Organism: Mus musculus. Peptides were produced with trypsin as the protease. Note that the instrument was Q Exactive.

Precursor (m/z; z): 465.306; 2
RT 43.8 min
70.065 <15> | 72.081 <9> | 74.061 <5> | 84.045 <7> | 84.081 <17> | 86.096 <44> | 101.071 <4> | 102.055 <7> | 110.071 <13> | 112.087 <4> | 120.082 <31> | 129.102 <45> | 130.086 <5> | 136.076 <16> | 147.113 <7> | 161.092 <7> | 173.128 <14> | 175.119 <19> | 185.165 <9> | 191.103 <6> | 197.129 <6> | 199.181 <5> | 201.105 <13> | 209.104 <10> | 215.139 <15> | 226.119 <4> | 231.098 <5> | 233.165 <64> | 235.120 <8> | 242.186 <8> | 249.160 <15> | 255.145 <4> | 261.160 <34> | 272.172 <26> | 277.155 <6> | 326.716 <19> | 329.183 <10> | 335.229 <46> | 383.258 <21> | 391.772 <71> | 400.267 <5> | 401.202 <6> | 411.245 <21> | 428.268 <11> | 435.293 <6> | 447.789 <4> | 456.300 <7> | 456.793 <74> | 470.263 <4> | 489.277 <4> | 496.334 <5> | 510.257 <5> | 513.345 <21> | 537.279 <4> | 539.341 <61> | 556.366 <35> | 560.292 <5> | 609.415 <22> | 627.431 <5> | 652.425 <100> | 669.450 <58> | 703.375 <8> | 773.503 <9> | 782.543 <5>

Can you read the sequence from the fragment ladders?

The 2+ precursor at m/z 465.306 corresponds to a neutral mass of 928.597 Da.

y series (read from the C-terminus; start 19.018, water plus a proton):
y1 175.119: +156.101 = R
y2 272.172: +97.053 = P
y3 428.268: +156.096 = R
y4 556.366: +128.098 = K
y5 669.450: +113.084 = L/I
y6 782.543: +113.093 = L/I
Delta mass, final y ion to intact peptide (MH+): 147.06 = F

Matched peptide: FLLKRPR. Calculated mass: 928.597 Da. The ladders do not distinguish L from I.

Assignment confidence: very strong
What each peak is:
652.425 y5-NH3
456.793 precursor-NH3^2
391.772 y6^2
233.165 a2
539.341 y4-NH3
669.450 y5
335.229 y5^2
86.096 imm. L/I
556.366 y4
261.160 b2
120.082 imm. F
272.172 y2
411.245 y3-NH3
383.258 y6-NH3^2
175.119 y1
326.716 y5-NH3^2
84.081 imm. K-NH3
70.065 imm. P
428.268 y3
242.186 internal LK
456.300 precursor-H2O^2
782.543 y6
112.087 imm. R-NH3
255.145 y2-NH3